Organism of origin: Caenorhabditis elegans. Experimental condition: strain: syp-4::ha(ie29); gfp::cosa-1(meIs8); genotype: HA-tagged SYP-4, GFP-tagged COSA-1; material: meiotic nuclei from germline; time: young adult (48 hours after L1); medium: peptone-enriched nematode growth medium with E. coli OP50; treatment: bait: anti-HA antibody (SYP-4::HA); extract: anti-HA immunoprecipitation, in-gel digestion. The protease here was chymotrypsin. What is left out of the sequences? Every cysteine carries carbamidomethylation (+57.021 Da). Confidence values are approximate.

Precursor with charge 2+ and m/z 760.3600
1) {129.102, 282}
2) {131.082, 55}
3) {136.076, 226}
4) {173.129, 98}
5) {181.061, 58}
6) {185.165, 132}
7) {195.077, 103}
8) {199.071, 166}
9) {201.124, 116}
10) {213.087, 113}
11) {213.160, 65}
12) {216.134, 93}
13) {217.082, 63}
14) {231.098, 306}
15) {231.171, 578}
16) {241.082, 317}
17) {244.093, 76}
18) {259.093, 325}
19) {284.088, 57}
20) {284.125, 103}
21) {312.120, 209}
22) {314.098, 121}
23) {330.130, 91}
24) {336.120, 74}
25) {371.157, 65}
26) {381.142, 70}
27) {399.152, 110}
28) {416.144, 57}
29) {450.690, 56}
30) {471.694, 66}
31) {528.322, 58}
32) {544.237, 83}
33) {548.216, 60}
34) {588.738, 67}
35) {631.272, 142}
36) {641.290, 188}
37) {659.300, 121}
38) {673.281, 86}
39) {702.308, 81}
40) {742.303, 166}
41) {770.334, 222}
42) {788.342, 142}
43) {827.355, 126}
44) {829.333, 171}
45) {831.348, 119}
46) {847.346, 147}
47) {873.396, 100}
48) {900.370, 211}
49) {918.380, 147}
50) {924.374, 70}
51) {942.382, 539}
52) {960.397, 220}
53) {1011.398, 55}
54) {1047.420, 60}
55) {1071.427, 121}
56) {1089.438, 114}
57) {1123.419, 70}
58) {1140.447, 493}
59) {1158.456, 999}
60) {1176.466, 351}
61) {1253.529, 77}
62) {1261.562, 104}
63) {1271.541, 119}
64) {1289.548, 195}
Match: EEASKNEGDESLVL
Confidence: 0.99
Modifications: none
Elemental formula: C62H102N16O28
Calculated mass: 1518.7049 Da
Cleavages seen: 8 of 13
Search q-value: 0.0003
Protein: Guanyl-specific ribonuclease pgl-1 (pgl-1, Q9TZQ3)
Residues: 244-257
Organism: Caenorhabditis elegans
Precursor neutral mass: 1518.705 Da
Order not fixed by the main ion series: S4-N6, G8-D9, V13-L14
Peak annotations: internal SL-CO (173.129) | internal ES-H2O (199.071) | internal SL (201.124) | y2-H2O (213.160) | internal SK (216.134) | internal ES (217.082) | a2 (231.098) | y2 (231.171) | b2-H2O (241.082) | internal NE (244.093) | b2 (259.093) | b3-H2O (312.120) | b3 (330.130) | b4-H2O (399.152) | internal NEGD (416.144) | b9-H2O 2+ (471.694) | b11 2+ (588.738) | b6-H2O (641.290) | b6 (659.300) | b7-H2O (770.334) | b7 (788.342) | b8-H2O (827.355) | b9-H2O (942.382) | b9 (960.397) | b10-H2O (1071.427) | b10 (1089.438) | b11-H2O (1158.456) | b11 (1176.466) | a12 (1261.562) | b12-H2O (1271.541) | b12 (1289.548)